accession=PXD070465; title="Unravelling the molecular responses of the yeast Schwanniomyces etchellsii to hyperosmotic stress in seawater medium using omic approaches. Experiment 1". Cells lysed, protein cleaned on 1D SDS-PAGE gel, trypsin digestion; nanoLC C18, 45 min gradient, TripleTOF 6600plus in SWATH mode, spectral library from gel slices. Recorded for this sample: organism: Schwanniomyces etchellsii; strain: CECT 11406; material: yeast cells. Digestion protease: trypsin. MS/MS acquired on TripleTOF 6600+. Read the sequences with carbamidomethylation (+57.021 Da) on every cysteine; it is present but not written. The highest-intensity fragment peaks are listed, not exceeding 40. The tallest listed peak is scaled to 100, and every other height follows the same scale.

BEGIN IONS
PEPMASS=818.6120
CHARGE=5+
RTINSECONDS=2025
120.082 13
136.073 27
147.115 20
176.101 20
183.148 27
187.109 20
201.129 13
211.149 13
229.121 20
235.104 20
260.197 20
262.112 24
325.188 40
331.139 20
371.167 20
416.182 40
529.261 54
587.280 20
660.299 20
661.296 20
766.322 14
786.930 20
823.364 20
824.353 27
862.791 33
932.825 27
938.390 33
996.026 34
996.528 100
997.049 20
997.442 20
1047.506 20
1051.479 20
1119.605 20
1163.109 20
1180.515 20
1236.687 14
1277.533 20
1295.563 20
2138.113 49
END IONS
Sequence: TGQEIMYDLENPINFSVFPGHQGGPHNHTIAALATALK
Confidence: 90%
Modifications: none | Molecular formula: C183H278N50O55S | Intensity explained: 42% | Bonds covered: 11 of 37 | Neutral mass: 4088.024 Da | Order not shown by the fragments: T1-E4, N11-V17, P19-A36
Fragment assignments: 120.082 -> imm. F, 136.073 -> imm. Y, 147.115 -> y1, 260.197 -> y2, 325.188 -> int. NPI, 416.182 -> b4, 529.261 -> b5, 660.299 -> b6, 823.364 -> b7, 938.390 -> b8, 996.026 -> y20(2+), 1051.479 -> b9, 1180.515 -> b10, 1277.533 -> b11-17, 2138.113 -> y21